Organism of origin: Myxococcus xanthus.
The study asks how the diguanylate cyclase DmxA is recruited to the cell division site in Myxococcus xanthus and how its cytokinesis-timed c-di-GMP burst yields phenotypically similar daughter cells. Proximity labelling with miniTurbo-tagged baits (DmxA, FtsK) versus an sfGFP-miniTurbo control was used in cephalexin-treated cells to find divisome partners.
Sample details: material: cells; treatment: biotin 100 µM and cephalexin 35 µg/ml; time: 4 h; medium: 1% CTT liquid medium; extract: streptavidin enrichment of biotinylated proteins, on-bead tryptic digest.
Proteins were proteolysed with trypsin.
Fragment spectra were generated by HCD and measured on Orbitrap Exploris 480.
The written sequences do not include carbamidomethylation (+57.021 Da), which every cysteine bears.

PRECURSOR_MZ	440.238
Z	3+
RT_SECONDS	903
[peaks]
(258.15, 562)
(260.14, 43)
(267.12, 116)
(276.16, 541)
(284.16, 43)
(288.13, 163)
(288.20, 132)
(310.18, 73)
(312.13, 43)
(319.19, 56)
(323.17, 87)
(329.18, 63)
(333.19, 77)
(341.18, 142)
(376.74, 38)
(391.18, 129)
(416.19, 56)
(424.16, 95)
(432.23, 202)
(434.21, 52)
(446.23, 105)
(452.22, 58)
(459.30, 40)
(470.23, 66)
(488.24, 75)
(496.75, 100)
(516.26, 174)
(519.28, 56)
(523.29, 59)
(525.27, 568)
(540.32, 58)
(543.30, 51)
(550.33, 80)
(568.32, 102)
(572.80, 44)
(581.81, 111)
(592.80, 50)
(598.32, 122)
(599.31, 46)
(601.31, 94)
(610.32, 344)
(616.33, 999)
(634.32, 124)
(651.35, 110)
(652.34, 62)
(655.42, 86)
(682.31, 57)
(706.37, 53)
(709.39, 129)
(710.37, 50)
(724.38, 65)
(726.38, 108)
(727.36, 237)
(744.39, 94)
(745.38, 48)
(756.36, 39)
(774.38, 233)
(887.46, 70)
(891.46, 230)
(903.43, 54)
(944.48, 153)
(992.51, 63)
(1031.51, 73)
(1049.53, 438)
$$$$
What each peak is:
ion	m/z
y(3)+	391.18
y(4)+	519.28
y(4)++	260.14
y(5)+	616.33
y(6)+	744.39
y(7)+	891.46
y(7)++	446.23
y(8)+	992.51
y(8)++	496.75
y(9)+	1049.53
y(9)++	525.27
y(10)++	581.81
y(11)++	610.32
y(2)-H2O+	258.15
y(5)-H2O+	598.32
y(6)-H2O+	726.38
y(6)-NH3+	727.36
y(9)-H2O+	1031.51
y(9)-H2O++	516.26
y(10)-H2O++	572.80
y(11)-H2O++	601.31
internal GIGT	329.18
internal PKD	341.18
internal GTFQ	434.21
internal PKDE	470.23
Best match: VGIGTFQPKDEK (prob. 99%)
Chemical formula: C59H95N15O19
Backbone bonds with an ion: 9 of 11
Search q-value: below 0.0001